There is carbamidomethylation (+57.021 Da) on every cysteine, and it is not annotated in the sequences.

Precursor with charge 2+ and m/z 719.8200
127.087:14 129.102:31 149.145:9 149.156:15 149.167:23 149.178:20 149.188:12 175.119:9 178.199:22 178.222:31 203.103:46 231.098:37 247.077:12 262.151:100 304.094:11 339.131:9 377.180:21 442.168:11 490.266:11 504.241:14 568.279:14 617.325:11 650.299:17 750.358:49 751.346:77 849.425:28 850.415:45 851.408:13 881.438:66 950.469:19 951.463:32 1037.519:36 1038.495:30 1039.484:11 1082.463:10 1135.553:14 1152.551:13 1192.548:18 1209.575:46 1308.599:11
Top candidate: MDGPSTVTCIN[+0.9840]SR
ID confidence: firm
Alternative assignments: n/a
Modified residues: deamidation on N11; Chemical formula: C56H95N17O23S2; Precursor error: +1.8 ppm; Share of listed intensity explained: 39%; Precursor neutral mass: 1437.625 Da; Residues whose order the peaks leave open: M1-D2
Fragment annotation: y1 (175.119); b2 (247.077); y2 (262.151); b3 (304.094); y3 (377.180); y4 (490.266); y10++ (568.279); y5 (650.299); y6 (751.346); y7 (850.415); y8 (951.463); y9 (1038.495); y10 (1135.553)

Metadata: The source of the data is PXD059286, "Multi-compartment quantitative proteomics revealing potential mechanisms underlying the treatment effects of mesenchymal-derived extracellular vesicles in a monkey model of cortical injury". The analysed material came from Macaca mulatta. Sample conditions: material: depleted plasma; health: cortical injury of primary motor cortex; time: 14 days after injury (before second infusion). The protein sample was treated with trypsin for digestion. Instrument: Orbitrap Fusion Lumos (fragmentation by HCD).